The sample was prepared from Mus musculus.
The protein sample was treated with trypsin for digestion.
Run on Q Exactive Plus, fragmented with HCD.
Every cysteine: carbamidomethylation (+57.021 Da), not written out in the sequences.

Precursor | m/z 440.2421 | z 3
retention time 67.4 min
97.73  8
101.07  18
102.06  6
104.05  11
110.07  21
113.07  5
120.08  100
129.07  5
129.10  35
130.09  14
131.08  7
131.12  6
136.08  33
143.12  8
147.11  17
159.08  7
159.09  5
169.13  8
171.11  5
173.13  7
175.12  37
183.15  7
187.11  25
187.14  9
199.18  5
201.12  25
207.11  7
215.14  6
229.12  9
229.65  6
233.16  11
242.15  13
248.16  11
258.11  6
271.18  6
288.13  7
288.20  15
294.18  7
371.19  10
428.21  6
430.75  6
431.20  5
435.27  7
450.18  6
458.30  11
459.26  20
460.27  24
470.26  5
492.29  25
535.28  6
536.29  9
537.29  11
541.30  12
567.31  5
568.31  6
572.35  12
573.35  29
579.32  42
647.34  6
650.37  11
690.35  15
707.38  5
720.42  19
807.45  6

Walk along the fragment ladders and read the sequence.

The precursor m/z of 440.2421 at charge 3+ translates to a neutral mass of 1317.704 Da.

The y series is read from the C-terminus and starts from water plus a proton (19.018):
y1 175.12: +156.10 = R
y2 288.20: +113.08 = L/I
y3 435.27: +147.07 = F
y4 492.29: +57.02 = G
y5 579.32: +87.03 = S
y6 707.38: +128.06 = Q
Gap from the last y ion to MH+: 611.33 = residues not identified by this step

b-ion series, N-terminus onward, starting at 1.007 (a proton):
b2 242.15: +241.14 = tentatively L/I + Q, order unknown
b3 371.19: +129.04 = E
b4 470.26: +99.07 = V
b5 541.30: +71.04 = A

Given the precursor mass, the b ion at 541.30 and the y ion at 707.38 break bonds that are 71.04 apart: A

These singly charged ions give only part of the sequence: (241.14 Da)EVAAQSGFLR. Each L may be isoleucine.

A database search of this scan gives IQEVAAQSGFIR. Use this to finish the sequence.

Gap 241.14 -> IQ (241.143)
Peptide mass: 1317.704 Da (calculated).

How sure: 0.99
Peak labels: 101.07 Imm-Q; 102.06 Imm-E; 120.08 Imm-F; 175.12 y1+; 242.15 b2+; 271.18 y2-NH3+; 288.20 y2+; 371.19 b3+; 428.21 internal-QEVA; 435.27 y3+; 470.26 b4+; 492.29 y4+; 541.30 b5+; 579.32 y5+; 690.35 y6-NH3+; 707.38 y6+